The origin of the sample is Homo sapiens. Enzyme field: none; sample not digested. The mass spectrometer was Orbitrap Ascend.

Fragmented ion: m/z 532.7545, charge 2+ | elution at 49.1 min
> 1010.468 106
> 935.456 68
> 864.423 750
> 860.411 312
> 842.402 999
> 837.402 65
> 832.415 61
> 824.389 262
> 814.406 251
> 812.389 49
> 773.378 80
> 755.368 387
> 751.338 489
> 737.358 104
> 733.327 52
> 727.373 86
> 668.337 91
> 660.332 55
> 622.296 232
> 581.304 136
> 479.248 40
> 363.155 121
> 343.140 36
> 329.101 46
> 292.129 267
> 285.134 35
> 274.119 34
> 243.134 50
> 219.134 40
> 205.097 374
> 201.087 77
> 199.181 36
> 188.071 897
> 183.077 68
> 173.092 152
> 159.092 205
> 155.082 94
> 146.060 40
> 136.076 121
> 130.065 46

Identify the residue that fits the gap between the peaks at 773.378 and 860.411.
A gap of 87.033 fits serine (S), residue mass 87.032.

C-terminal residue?
Tryptophan, i.e. W.

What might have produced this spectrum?
EALERSSSW (confidence 99%)

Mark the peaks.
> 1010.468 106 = ?
> 935.456 68 = y8
> 864.423 750 = y7
> 860.411 312 = b8
> 842.402 999 = b8-H2O
> 837.402 65 = ?
> 832.415 61 = a8
> 824.389 262 = ?
> 814.406 251 = ?
> 812.389 49 = ?
> 773.378 80 = b7
> 755.368 387 = b7-H2O
> 751.338 489 = y6
> 737.358 104 = ?
> 733.327 52 = y6-H2O
> 727.373 86 = ?
> 668.337 91 = b6-H2O
> 660.332 55 = ?
> 622.296 232 = y5
> 581.304 136 = b5-H2O
> 479.248 40 = ?
> 363.155 121 = ?
> 343.140 36 = ?
> 329.101 46 = ?
> 292.129 267 = y2
> 285.134 35 = ?
> 274.119 34 = y2-H2O
> 243.134 50 = internal LE
> 219.134 40 = ?
> 205.097 374 = y1
> 201.087 77 = b2
> 199.181 36 = ?
> 188.071 897 = ?
> 183.077 68 = b2-H2O
> 173.092 152 = a2
> 159.092 205 = immonium W
> 155.082 94 = ?
> 146.060 40 = ?
> 136.076 121 = ?
> 130.065 46 = ?

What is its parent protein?
ATP-dependent DNA helicase Q5 (RECQL5, O94762), residues 445 to 453.